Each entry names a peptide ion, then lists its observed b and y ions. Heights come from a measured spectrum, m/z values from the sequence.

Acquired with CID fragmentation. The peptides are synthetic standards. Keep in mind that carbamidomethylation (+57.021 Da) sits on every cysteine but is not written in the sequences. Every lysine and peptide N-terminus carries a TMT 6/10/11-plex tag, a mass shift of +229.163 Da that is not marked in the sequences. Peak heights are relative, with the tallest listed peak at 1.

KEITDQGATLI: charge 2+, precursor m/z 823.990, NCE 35
523.318 (0.63) = b5(2+);
587.428 (0.18) = b1;
602.351 (0.04) = y6;
615.858 (0.24) = b7(2+);
651.377 (0.60) = b8(2+);
701.901 (1.00) = b9(2+);
716.471 (0.05) = b2;
717.378 (0.01) = y7;
758.443 (0.66) = b10(2+);
829.555 (0.04) = b3;
930.602 (0.04) = b4;
931.509 (0.02) = y9;
1045.629 (0.25) = b5;
1173.688 (0.05) = b6;
1230.709 (0.02) = b7;
1301.747 (0.06) = b8;
1402.794 (0.01) = b9

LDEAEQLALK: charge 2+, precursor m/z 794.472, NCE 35
343.254 (0.17) = b1;
376.276 (0.61) = y1;
458.281 (1.00) = b2;
489.360 (0.57) = y2;
560.397 (0.67) = y3;
587.324 (0.49) = b3;
658.361 (0.33) = b4;
673.481 (0.39) = y4;
787.404 (0.24) = b5;
801.540 (0.13) = y5;
915.462 (0.62) = b6;
930.582 (0.28) = y6;
1001.619 (0.47) = y7;
1028.546 (0.60) = b7;
1099.583 (0.65) = b8;
1130.662 (0.65) = y8;
1212.667 (0.42) = b9;
1245.689 (0.31) = y9

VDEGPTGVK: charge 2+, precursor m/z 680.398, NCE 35
329.239 (0.26) = b1;
376.276 (0.46) = y1;
394.247 (0.04) = y6(2+);
444.266 (1.00) = b2;
475.344 (0.13) = y2;
516.282 (0.11) = y8(2+);
532.366 (0.24) = y3;
573.308 (0.67) = b3;
630.330 (0.48) = b4;
633.413 (0.19) = y4;
727.382 (0.11) = b5;
730.466 (0.41) = y5;
787.488 (0.91) = y6;
828.430 (0.11) = b6;
885.452 (0.19) = b7;
916.530 (0.70) = y7;
984.520 (0.33) = b8;
1031.557 (0.61) = y8

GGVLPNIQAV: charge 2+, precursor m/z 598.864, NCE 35
317.182 (0.16) = y3;
443.282 (0.16) = b3;
556.366 (1.00) = b4;
641.362 (0.74) = y6;
754.446 (0.11) = y7;
767.461 (0.11) = b6;
880.545 (0.53) = b7;
1008.604 (0.16) = b8

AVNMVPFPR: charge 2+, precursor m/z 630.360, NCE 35
272.172 (0.18) = y2;
301.207 (0.34) = b1;
373.705 (0.01) = y6(2+);
400.276 (0.24) = b2;
419.240 (0.02) = y3;
430.726 (0.08) = y7(2+);
480.260 (0.03) = y8(2+);
514.319 (0.27) = b3;
516.293 (0.57) = y4;
615.361 (0.45) = y5;
645.359 (0.05) = b4;
744.428 (0.15) = b5;
746.402 (1.00) = y6;
841.480 (0.04) = b6;
860.445 (0.40) = y7;
959.513 (0.05) = y8;
988.549 (0.29) = b7;
1085.602 (0.26) = b8

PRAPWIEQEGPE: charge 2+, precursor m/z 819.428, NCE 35
245.113 (0.09) = y2;
302.135 (0.07) = y3;
431.177 (0.02) = y4;
475.792 (0.07) = b6(2+);
483.324 (0.08) = b2;
540.314 (0.20) = b7(2+);
554.361 (0.10) = b3;
559.236 (0.07) = y5;
604.343 (0.32) = b8(2+);
651.414 (0.04) = b4;
656.320 (0.04) = y11(2+);
668.864 (1.00) = b9(2+);
688.278 (0.17) = y6;
697.375 (0.65) = b10(2+);
745.901 (0.41) = b11(2+);
801.362 (0.20) = y7;
837.493 (0.16) = b5;
950.577 (0.34) = b6;
987.442 (0.03) = y8;
1079.620 (0.35) = b7;
1084.495 (0.10) = y9;
1155.532 (0.06) = y10;
1207.678 (0.22) = b8;
1336.721 (0.21) = b9;
1393.743 (0.22) = b10

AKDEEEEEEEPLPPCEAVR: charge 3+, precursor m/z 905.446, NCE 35
345.224 (0.02) = y3;
366.179 (0.02) = y6(2+);
387.250 (0.17) = b3(2+);
414.705 (0.24) = y7(2+);
451.771 (0.04) = b4(2+);
471.247 (0.01) = y8(2+);
474.267 (0.02) = y4;
516.292 (0.08) = b5(2+);
519.774 (0.03) = y9(2+);
580.814 (0.07) = b6(2+);
634.298 (0.02) = y5;
645.335 (0.18) = b7(2+);
709.856 (0.23) = b8(2+);
731.350 (0.10) = y6;
773.492 (0.06) = b3;
774.378 (0.62) = b9(2+);
828.403 (0.71) = y7;
838.899 (1.00) = b10(2+);
887.425 (0.29) = b11(2+);
941.487 (0.06) = y8;
943.967 (0.56) = b12(2+);
992.494 (0.02) = b13(2+);
1038.540 (0.73) = y9;
1160.620 (0.02) = b6;
1167.583 (0.12) = y10;
1185.557 (0.02) = b16(2+);
1207.565 (0.01) = y18(2+);
1221.075 (0.12) = b17(2+);
1270.609 (0.07) = b18(2+);
1289.662 (0.02) = b7;
1296.625 (0.08) = y11;
1418.705 (0.02) = b8;
1425.668 (0.02) = y12;
1547.748 (0.03) = b9;
1554.710 (0.02) = y13;
1676.790 (0.07) = b10;
1683.753 (0.01) = y14;
1886.927 (0.04) = b12;
1941.838 (0.03) = y16

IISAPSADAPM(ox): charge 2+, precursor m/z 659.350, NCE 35
263.106 (0.59) = y2;
334.143 (0.05) = y3;
343.254 (0.01) = b1;
449.170 (0.02) = y4;
456.338 (0.03) = b2;
520.207 (0.02) = y5;
543.370 (0.02) = b3;
614.407 (0.13) = b4;
704.292 (0.08) = y7;
798.492 (0.03) = b6;
862.361 (0.02) = y9;
869.529 (0.05) = b7;
975.445 (0.01) = y10;
984.556 (0.07) = b8;
1055.593 (1.00) = b9

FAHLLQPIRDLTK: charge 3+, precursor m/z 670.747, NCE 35
293.171 (0.27) = b3(2+);
349.713 (0.36) = b4(2+);
376.276 (0.73) = y1;
377.239 (0.64) = b1;
406.255 (0.18) = b5(2+);
448.276 (0.64) = b2;
470.284 (0.36) = b6(2+);
477.323 (0.64) = y2;
487.813 (0.09) = y6(2+);
518.811 (0.18) = b7(2+);
536.340 (0.45) = y7(2+);
575.353 (0.18) = b8(2+);
585.335 (0.91) = b3;
590.407 (0.73) = y3;
600.369 (0.45) = y8(2+);
653.403 (1.00) = b9(2+);
656.911 (0.73) = y9(2+);
698.419 (0.45) = b4;
705.434 (0.55) = y4;
710.917 (1.00) = b10(2+);
713.453 (0.82) = y10(2+);
781.983 (0.73) = y11(2+);
811.503 (0.73) = b5;
817.501 (1.00) = y12(2+);
817.983 (0.91) = b12(2+);
939.561 (0.64) = b6;
1071.672 (0.09) = y7

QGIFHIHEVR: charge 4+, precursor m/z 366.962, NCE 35
120.081 (0.05) = Imm-F;
175.119 (0.04) = y1;
270.648 (0.02) = y4(2+);
274.187 (0.11) = y2;
313.172 (0.28) = y7(3+);
327.190 (0.08) = y5(2+);
350.866 (0.05) = y8(3+);
354.873 (0.16) = b7(3+);
358.229 (0.13) = b1;
395.720 (0.23) = y6(2+);
397.887 (0.12) = b8(3+);
403.230 (0.09) = y3;
406.734 (0.05) = b5(2+);
415.250 (0.50) = b2;
463.276 (0.04) = b6(2+);
469.254 (1.00) = y7(2+);
525.796 (0.04) = y8(2+);
528.334 (0.13) = b3;
531.806 (0.07) = b7(2+);
540.289 (0.09) = y4;
554.307 (0.05) = y9(2+);
653.373 (0.10) = y5;
675.403 (0.01) = b4

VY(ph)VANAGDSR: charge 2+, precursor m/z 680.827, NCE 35
262.151 (0.62) = y2;
329.239 (0.05) = b1;
377.178 (0.02) = y3;
434.199 (0.04) = y4;
505.237 (0.08) = y5;
572.268 (0.05) = b2;
619.279 (0.05) = y6;
671.337 (0.37) = b3;
690.317 (0.03) = y7;
742.374 (0.09) = b4;
789.385 (0.03) = y8;
856.417 (0.14) = b5;
927.454 (0.11) = b6;
984.475 (0.04) = b7;
1032.415 (0.08) = y9;
1099.502 (1.00) = b8;
1186.534 (0.03) = b9

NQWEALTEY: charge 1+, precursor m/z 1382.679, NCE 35
472.272 (0.14) = b2;
658.351 (0.21) = b3;
787.394 (0.74) = b4;
858.431 (0.92) = b5;
971.515 (1.00) = b6;
1072.562 (0.53) = b7;
1201.605 (0.88) = b8

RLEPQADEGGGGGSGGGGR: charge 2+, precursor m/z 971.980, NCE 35
386.271 (0.09) = b1;
403.205 (0.01) = y5;
490.237 (0.01) = y6;
499.355 (0.06) = b2;
547.258 (0.02) = y7;
604.280 (0.02) = y8;
628.398 (0.31) = b3;
658.285 (0.02) = y16(2+);
661.301 (0.03) = y9;
670.344 (0.01) = b11(2+);
698.855 (0.01) = b12(2+);
718.323 (0.03) = y10;
770.881 (0.02) = b14(2+);
775.344 (0.34) = y11;
779.348 (0.01) = y18(2+);
799.392 (0.02) = b15(2+);
827.903 (0.02) = b16(2+);
853.509 (0.05) = b5;
856.414 (0.05) = b17(2+);
884.924 (0.11) = b18(2+);
904.387 (1.00) = y12;
924.546 (0.08) = b6;
1019.414 (0.05) = y13;
1039.573 (0.93) = b7;
1090.451 (0.03) = y14;
1168.616 (0.18) = b8;
1225.637 (0.01) = b9;
1282.659 (0.01) = b10;
1315.562 (0.48) = y16;
1339.680 (0.02) = b11;
1396.702 (0.02) = b12;
1444.605 (0.03) = y17;
1453.723 (0.02) = b13;
1540.755 (0.02) = b14;
1557.689 (0.07) = y18;
1768.841 (0.04) = b18